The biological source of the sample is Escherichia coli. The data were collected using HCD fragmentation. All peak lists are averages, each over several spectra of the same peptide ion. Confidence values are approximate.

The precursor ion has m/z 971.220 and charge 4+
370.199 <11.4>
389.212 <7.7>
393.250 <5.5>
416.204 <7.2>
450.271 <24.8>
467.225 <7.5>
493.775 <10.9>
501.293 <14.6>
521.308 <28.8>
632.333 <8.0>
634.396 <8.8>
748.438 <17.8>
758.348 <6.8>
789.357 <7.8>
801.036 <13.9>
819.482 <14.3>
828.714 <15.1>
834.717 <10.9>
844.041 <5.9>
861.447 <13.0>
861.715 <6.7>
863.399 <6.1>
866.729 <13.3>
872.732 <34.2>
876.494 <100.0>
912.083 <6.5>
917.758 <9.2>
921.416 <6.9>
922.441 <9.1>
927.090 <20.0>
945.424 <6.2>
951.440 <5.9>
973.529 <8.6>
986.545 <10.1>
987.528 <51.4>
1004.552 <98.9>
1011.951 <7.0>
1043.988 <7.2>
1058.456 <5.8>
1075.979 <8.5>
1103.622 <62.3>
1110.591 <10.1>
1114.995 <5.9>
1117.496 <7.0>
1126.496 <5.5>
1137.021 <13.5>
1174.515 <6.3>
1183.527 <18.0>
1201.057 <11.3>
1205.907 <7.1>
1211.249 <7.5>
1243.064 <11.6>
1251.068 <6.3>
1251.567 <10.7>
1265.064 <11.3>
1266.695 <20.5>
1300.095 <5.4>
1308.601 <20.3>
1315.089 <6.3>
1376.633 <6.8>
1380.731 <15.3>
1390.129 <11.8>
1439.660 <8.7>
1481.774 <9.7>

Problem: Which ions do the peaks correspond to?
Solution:
876.494  y9
1004.552  y10
1103.622  y11
987.528  y10-17
872.732  b23^3
521.308  y5
450.271  y4
1266.695  y12
1308.601  b23^2
927.090  b24^3
748.438  y7
1380.731  y13
501.293  b4
801.036  b21^3
1137.021  b20^2
1390.129  b24^2
1243.064  b22-17^2
370.199  b3-18
1201.057  b21^2
834.717  b22^3
1251.567  b22^2
1110.591  b9
1481.774  y14
922.441  b15^2
634.396  y6
1439.660  b25^2
973.529  b8
632.333  b5
389.212  int IAGF
1211.249  y33^3
1043.988  b18^2
758.348  b20^3
393.250  y3

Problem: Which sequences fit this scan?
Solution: {"LHHIMLDIHHAC(+57.02)VEHGGEGEQTNYVQGANIAGFVK": "99%"}

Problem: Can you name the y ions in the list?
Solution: y3, y4, y5, y6, y7, y9, y10, y11, y12, y13, y14 and y33.

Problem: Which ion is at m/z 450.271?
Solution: m/z 450.271 is identified as y4, representing the last 4 residues (GFVK), charge 1+.

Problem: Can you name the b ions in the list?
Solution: b4, b5, b8, b9, b15, b18, b20, b21, b22, b23, b24 and b25.

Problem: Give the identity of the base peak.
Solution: The signal at m/z 876.494 corresponds to y9, namely the last 9 residues (GANIAGFVK), charge 1+.